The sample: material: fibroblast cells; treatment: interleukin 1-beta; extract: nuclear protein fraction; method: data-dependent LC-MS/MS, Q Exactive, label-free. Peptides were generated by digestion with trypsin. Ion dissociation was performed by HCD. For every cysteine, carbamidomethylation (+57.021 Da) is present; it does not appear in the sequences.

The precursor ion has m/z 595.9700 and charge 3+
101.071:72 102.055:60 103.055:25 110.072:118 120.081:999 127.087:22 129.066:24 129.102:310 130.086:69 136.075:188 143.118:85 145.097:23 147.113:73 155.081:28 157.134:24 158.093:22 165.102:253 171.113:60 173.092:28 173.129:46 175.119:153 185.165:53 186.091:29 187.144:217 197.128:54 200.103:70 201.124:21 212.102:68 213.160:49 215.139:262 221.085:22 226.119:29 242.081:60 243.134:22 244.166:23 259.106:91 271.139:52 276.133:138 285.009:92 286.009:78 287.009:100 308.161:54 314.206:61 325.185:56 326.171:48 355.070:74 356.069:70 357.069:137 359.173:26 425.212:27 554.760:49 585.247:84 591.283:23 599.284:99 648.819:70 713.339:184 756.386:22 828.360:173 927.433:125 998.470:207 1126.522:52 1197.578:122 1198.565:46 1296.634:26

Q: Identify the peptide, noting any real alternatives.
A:
1) FQTLVAQAVDKCSYR	0.99

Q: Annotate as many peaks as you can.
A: [(101.071, "Q immonium"), (120.081, "F immonium"), (136.075, "Y immonium"), (143.118, "internal-VA-CO"), (158.093, "y1-NH3"), (171.113, "internal-VA"), (175.119, "y1"), (185.165, "internal-LV-CO"), (187.144, "internal-TL-CO"), (197.128, "internal-TL-H2O"), (200.103, "internal-AQ"), (213.160, "internal-LV"), (215.139, "internal-TL"), (259.106, "b2-NH3"), (271.139, "internal-AQA"), (276.133, "b2"), (314.206, "internal-TLV"), (359.173, "b3-H2O"), (425.212, "y3"), (554.760, "y9-H2O++"), (585.247, "y4"), (599.284, "y10++"), (648.819, "y11++"), (713.339, "y5"), (828.360, "y6"), (927.433, "y7"), (998.470, "y8"), (1126.522, "y9"), (1197.578, "y10"), (1296.634, "y11")]

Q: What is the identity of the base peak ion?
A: The peak at m/z 120.081 belongs to F immonium, i.e. the immonium ion of phenylalanine.

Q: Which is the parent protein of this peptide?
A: Putative nucleotidyltransferase MAB21L1 (MAB21L1, Q13394), residues 132 to 146; it is shared, with other genes numbering 1.

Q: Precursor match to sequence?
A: The deviation from the calculated m/z of 595.9699 is +0.1 ppm.

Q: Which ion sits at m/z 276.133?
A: The signal at m/z 276.133 is annotated b2: the first 2 residues (FQ), charge 1+.